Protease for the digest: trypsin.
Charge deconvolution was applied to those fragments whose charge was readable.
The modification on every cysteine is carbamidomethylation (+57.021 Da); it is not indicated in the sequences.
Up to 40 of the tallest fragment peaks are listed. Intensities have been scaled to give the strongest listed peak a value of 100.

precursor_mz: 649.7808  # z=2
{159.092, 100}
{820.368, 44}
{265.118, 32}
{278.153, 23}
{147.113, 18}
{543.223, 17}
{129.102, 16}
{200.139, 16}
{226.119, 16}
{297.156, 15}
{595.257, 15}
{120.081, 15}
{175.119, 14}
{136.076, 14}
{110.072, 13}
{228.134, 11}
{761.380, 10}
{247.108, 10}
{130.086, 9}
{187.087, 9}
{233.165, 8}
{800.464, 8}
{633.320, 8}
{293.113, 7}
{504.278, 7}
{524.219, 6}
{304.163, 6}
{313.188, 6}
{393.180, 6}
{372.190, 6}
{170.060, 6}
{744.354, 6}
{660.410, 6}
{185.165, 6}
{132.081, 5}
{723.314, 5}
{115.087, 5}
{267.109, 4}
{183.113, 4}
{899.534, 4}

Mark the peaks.
y1 147.113, y2 278.153, y3 393.180, y4 524.219, y5 595.257, y6 723.314, y7 820.368, b2 293.113, y1-H2O 129.102, y1-NH3 130.086, a2 265.118, int PQ 226.119, int PQA 297.156, int PQAMD 543.223, Imm-Y 136.076, Imm-W 159.092

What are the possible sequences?
EYWPQAMDMK (99%)